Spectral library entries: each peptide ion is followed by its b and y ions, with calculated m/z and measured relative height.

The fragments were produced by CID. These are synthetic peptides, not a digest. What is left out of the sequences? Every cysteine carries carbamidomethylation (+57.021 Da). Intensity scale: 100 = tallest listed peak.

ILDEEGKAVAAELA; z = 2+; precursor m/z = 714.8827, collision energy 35
	(227.1754, 2) <b(2)>
	(332.1816, 4) <y(3)>
	(386.7318, 2) <y(8)(2+)>
	(403.2187, 3) <y(4)>
	(415.2425, 2) <y(9)(2+)>
	(471.2449, 2) <b(4)>
	(474.2558, 11) <y(5)>
	(513.7769, 3) <b(10)(2+)>
	(544.2852, 4) <y(11)(2+)>
	(549.2955, 6) <b(11)(2+)>
	(573.3243, 4) <y(6)>
	(600.2875, 12) <b(5)>
	(601.7986, 5) <y(12)(2+)>
	(613.8168, 100) <b(12)(2+)>
	(644.3614, 4) <y(7)>
	(657.3090, 7) <b(6)>
	(658.3406, 6) <y(13)(2+)>
	(670.3588, 81) <b(13)(2+)>
	(772.4564, 2) <y(8)>
	(785.4039, 6) <b(7)>
	(829.4778, 6) <y(9)>
	(856.4411, 6) <b(8)>
	(955.5095, 42) <b(9)>
	(958.5204, 3) <y(10)>
	(1026.5466, 15) <b(10)>
	(1097.5837, 21) <b(11)>
	(1202.5900, 4) <y(12)>
	(1226.6263, 26) <b(12)>

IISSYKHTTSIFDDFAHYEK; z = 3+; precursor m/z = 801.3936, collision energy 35
	(227.1754, 1) <b(2)>
	(276.1554, 2) <y(2)>
	(288.6425, 2) <y(4)(2+)>
	(314.2074, 2) <b(3)>
	(397.6952, 2) <y(6)(2+)>
	(401.2395, 2) <b(4)>
	(415.2320, 2) <b(7)(2+)>
	(439.2187, 8) <y(3)>
	(455.2087, 8) <y(7)(2+)>
	(465.7558, 1) <b(8)(2+)>
	(512.7222, 2) <y(8)(2+)>
	(516.2797, 4) <b(9)(2+)>
	(559.7957, 3) <b(10)(2+)>
	(564.3028, 4) <b(5)>
	(576.2776, 11) <y(4)>
	(586.2563, 6) <y(9)(2+)>
	(616.3377, 9) <b(11)(2+)>
	(642.7984, 6) <y(10)(2+)>
	(647.3148, 10) <y(5)>
	(686.3144, 7) <y(11)(2+)>
	(689.8719, 9) <b(12)(2+)>
	(692.3978, 7) <b(6)>
	(736.8383, 7) <y(12)(2+)>
	(747.3854, 13) <b(13)(2+)>
	(787.3621, 11) <y(13)(2+)>
	(794.3832, 13) <y(6)>
	(804.8989, 1) <b(14)(2+)>
	(855.8915, 16) <y(14)(2+)>
	(878.4330, 4) <b(15)(2+)>
	(909.4101, 14) <y(7)>
	(913.9516, 6) <b(16)(2+)>
	(919.9390, 6) <y(15)(2+)>
	(930.5043, 1) <b(8)>
	(982.4811, 14) <b(17)(2+)>
	(1001.4707, 6) <y(16)(2+)>
	(1024.4370, 20) <y(8)>
	(1031.5520, 5) <b(9)>
	(1044.9867, 7) <y(17)(2+)>
	(1064.0127, 10) <b(18)(2+)>
	(1088.5027, 100) <y(18)(2+)>
	(1118.5841, 3) <b(10)>
	(1128.5341, 20) <b(19)(2+)>
	(1171.5055, 34) <y(9)>
	(1231.6681, 4) <b(11)>
	(1284.5895, 5) <y(10)>
	(1371.6216, 3) <y(11)>
	(1472.6692, 2) <y(12)>
	(1573.7169, 2) <y(13)>

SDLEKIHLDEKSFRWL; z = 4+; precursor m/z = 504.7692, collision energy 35
	(203.0663, 5) <b(2)>
	(316.1503, 2) <b(3)>
	(354.6950, 4) <y(5)(2+)>
	(398.5486, 2) <y(9)(3+)>
	(412.2191, 2) <b(7)(2+)>
	(418.7425, 4) <y(6)(2+)>
	(436.8980, 1) <b(11)(3+)>
	(444.2349, 3) <y(10)(3+)>
	(445.1929, 2) <b(4)>
	(465.9087, 3) <b(12)(3+)>
	(468.7611, 2) <b(8)(2+)>
	(474.2823, 30) <y(3)>
	(481.9296, 3) <y(11)(3+)>
	(483.2638, 28) <y(7)(2+)>
	(524.6279, 9) <y(12)(3+)>
	(526.2745, 21) <b(9)(2+)>
	(540.7773, 4) <y(8)(2+)>
	(566.9651, 1) <b(14)(3+)>
	(567.6422, 14) <y(13)(3+)>
	(590.7958, 3) <b(10)(2+)>
	(597.3193, 6) <y(9)(2+)>
	(605.3369, 100) <y(14)(3+)>
	(621.3508, 6) <y(4)>
	(628.9916, 5) <b(15)(3+)>
	(643.6791, 22) <y(15)(3+)>
	(654.8433, 12) <b(11)(2+)>
	(665.8488, 5) <y(10)(2+)>
	(708.3828, 11) <y(5)>
	(722.3908, 5) <y(11)(2+)>
	(786.4383, 5) <y(12)(2+)>
	(849.9441, 3) <b(14)(2+)>
	(850.9596, 2) <y(13)(2+)>

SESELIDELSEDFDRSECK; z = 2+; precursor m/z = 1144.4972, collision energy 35
	(433.1565, 4) <b(4)>
	(523.2181, 6) <y(4)>
	(546.2406, 8) <b(5)>
	(636.7617, 3) <y(10)(2+)>
	(659.3246, 11) <b(6)>
	(679.3192, 58) <y(5)>
	(693.3037, 7) <y(11)(2+)>
	(757.8250, 9) <y(12)(2+)>
	(774.3516, 13) <b(7)>
	(794.3461, 18) <y(6)>
	(815.3385, 11) <y(13)(2+)>
	(871.8806, 14) <y(14)(2+)>
	(883.3918, 8) <b(15)(2+)>
	(903.3942, 22) <b(8)>
	(926.9078, 3) <b(16)(2+)>
	(928.4225, 44) <y(15)(2+)>
	(941.4146, 100) <y(7)>
	(991.4291, 8) <b(17)(2+)>
	(992.9438, 20) <y(16)(2+)>
	(1016.4783, 27) <b(9)>
	(1036.4598, 97) <y(17)(2+)>
	(1056.4415, 44) <y(8)>
	(1071.4445, 5) <b(18)(2+)>
	(1103.5103, 33) <b(10)>
	(1185.4841, 26) <y(9)>
	(1232.5529, 3) <b(11)>
	(1272.5161, 90) <y(10)>
	(1347.5798, 21) <b(12)>
	(1385.6002, 50) <y(11)>
	(1494.6482, 2) <b(13)>
	(1514.6428, 90) <y(12)>
	(1609.6752, 16) <b(14)>
	(1629.6697, 84) <y(13)>
	(1742.7538, 26) <y(14)>
	(1765.7762, 15) <b(15)>
	(1852.8083, 4) <b(16)>
	(1855.8379, 6) <y(15)>
	(1981.8510, 38) <b(17)>

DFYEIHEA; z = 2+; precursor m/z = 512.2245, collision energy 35
	(235.1239, 45) <y(4)(2+)>
	(263.1026, 26) <b(2)>
	(356.1565, 17) <y(3)>
	(381.1768, 12) <y(6)(2+)>
	(403.1794, 3) <b(6)(2+)>
	(426.1660, 11) <b(3)>
	(454.7111, 8) <y(7)(2+)>
	(467.7007, 5) <b(7)(2+)>
	(469.2405, 20) <y(4)>
	(555.2086, 12) <b(4)>
	(598.2831, 29) <y(5)>
	(668.2926, 7) <b(5)>
	(761.3464, 100) <y(6)>
	(805.3515, 3) <b(6)>

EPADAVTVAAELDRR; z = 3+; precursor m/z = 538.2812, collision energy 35
	(331.2201, 1) <y(2)>
	(380.2090, 2) <y(6)(2+)>
	(415.7276, 5) <y(7)(2+)>
	(465.2618, 7) <y(8)(2+)>
	(515.7856, 99) <y(9)(2+)>
	(565.3198, 100) <y(10)(2+)>
	(600.8384, 56) <y(11)(2+)>
	(658.3519, 36) <y(12)(2+)>
	(693.8704, 69) <y(13)(2+)>

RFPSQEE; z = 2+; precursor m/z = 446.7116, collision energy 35
	(148.0604, 28) <y(1)>
	(244.6344, 6) <b(4)(2+)>
	(277.1030, 43) <y(2)>
	(304.1768, 32) <b(2)>
	(308.6637, 3) <b(5)(2+)>
	(373.1850, 78) <b(6)(2+)>
	(401.2296, 13) <b(3)>
	(405.1616, 10) <y(3)>
	(488.2616, 6) <b(4)>
	(589.2464, 24) <y(5)>
	(616.3202, 71) <b(5)>
	(736.3148, 12) <y(6)>
	(745.3628, 100) <b(6)>

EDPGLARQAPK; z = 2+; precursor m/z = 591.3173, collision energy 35
	(244.1656, 2) <y(2)>
	(469.7382, 100) <b(9)(2+)>
	(518.2645, 3) <b(10)(2+)>
	(526.7960, 2) <y(10)(2+)>
	(583.2722, 5) <b(6)>
	(670.3995, 1) <y(6)>
	(938.4690, 2) <b(9)>

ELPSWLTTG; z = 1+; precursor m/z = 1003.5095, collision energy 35
	(577.2980, 21) <y(5)>
	(613.2980, 13) <b(5)>
	(664.3301, 1) <y(6)>
	(726.3821, 51) <b(6)>
	(761.3828, 100) <y(7)>
	(827.4298, 36) <b(7)>
	(874.4669, 8) <y(8)>
	(928.4775, 62) <b(8)>

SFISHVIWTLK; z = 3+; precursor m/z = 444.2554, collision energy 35
	(235.1077, 9) <b(2)>
	(435.2238, 3) <b(4)>
	(492.2873, 10) <y(8)(2+)>
	(547.3239, 2) <y(4)>
	(548.8293, 100) <y(9)(2+)>
	(622.3635, 4) <y(10)(2+)>
	(660.4079, 2) <y(5)>

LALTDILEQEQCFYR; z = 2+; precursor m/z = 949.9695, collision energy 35
	(298.2125, 2) <b(3)>
	(338.1823, 17) <y(2)>
	(399.2602, 4) <b(4)>
	(485.2507, 29) <y(3)>
	(514.2871, 17) <b(5)>
	(515.7242, 6) <y(7)(2+)>
	(627.3712, 41) <b(6)>
	(636.7875, 1) <y(9)(2+)>
	(645.2814, 90) <y(4)>
	(693.3295, 2) <y(10)(2+)>
	(740.4553, 35) <b(7)>
	(773.3399, 65) <y(5)>
	(801.3669, 12) <y(12)(2+)>
	(857.9089, 25) <y(13)(2+)>
	(869.4979, 35) <b(8)>
	(893.4274, 2) <y(14)(2+)>
	(902.3825, 66) <y(6)>
	(997.5565, 30) <b(9)>
	(1030.4410, 79) <y(7)>
	(1126.5990, 37) <b(10)>
	(1159.4836, 100) <y(8)>
	(1254.6576, 49) <b(11)>
	(1272.5677, 74) <y(9)>
	(1385.6519, 20) <y(10)>
	(1414.6882, 18) <b(12)>
	(1500.6787, 15) <y(11)>
	(1561.7567, 17) <b(13)>
	(1601.7264, 6) <y(12)>
	(1724.8199, 27) <b(14)>

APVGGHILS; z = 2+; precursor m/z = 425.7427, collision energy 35
	(169.0972, 13) <b(2)>
	(219.1339, 9) <y(2)>
	(268.1656, 9) <b(3)>
	(316.6794, 12) <b(7)(2+)>
	(325.1870, 4) <b(4)>
	(332.2180, 1) <y(3)>
	(341.6978, 11) <y(7)(2+)>
	(373.2214, 100) <b(8)(2+)>
	(382.2085, 7) <b(5)>
	(390.2242, 57) <y(8)(2+)>
	(519.2674, 9) <b(6)>
	(526.2984, 3) <y(5)>
	(583.3198, 33) <y(6)>
	(632.3515, 27) <b(7)>
	(682.3882, 26) <y(7)>
	(745.4355, 8) <b(8)>

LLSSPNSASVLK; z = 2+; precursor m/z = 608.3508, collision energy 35
	(227.1754, 17) <b(2)>
	(260.1969, 3) <y(2)>
	(314.2074, 5) <b(3)>
	(401.2395, 3) <b(4)>
	(408.2347, 8) <y(8)(2+)>
	(446.2973, 3) <y(4)>
	(451.7507, 2) <y(9)(2+)>
	(495.2667, 8) <y(10)(2+)>
	(517.3344, 1) <y(5)>
	(551.8088, 6) <y(11)(2+)>
	(718.4094, 1) <y(7)>
	(770.4043, 2) <b(8)>
	(815.4622, 32) <y(8)>
	(902.4942, 13) <y(9)>
	(956.5048, 2) <b(10)>
	(989.5262, 100) <y(10)>
	(1069.5887, 5) <b(11)>
	(1102.6102, 1) <y(11)>

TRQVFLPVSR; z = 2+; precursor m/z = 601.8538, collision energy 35
	(175.1190, 7) <y(1)>
	(258.1561, 20) <b(2)>
	(262.1510, 4) <y(2)>
	(316.6794, 2) <b(5)(2+)>
	(359.7159, 2) <y(6)(2+)>
	(361.2194, 2) <y(3)>
	(373.2214, 4) <b(6)(2+)>
	(386.2146, 8) <b(3)>
	(409.2502, 1) <y(7)(2+)>
	(421.7478, 7) <b(7)(2+)>
	(458.2722, 61) <y(4)>
	(471.2820, 6) <b(8)(2+)>
	(473.2794, 3) <y(8)(2+)>
	(485.2831, 9) <b(4)>
	(514.7980, 8) <b(9)(2+)>
	(551.3300, 18) <y(9)(2+)>
	(571.3562, 52) <y(5)>
	(632.3515, 13) <b(5)>
	(718.4246, 70) <y(6)>
	(745.4355, 78) <b(6)>
	(817.4930, 41) <y(7)>
	(941.5567, 33) <b(8)>
	(945.5516, 100) <y(8)>
	(1028.5887, 28) <b(9)>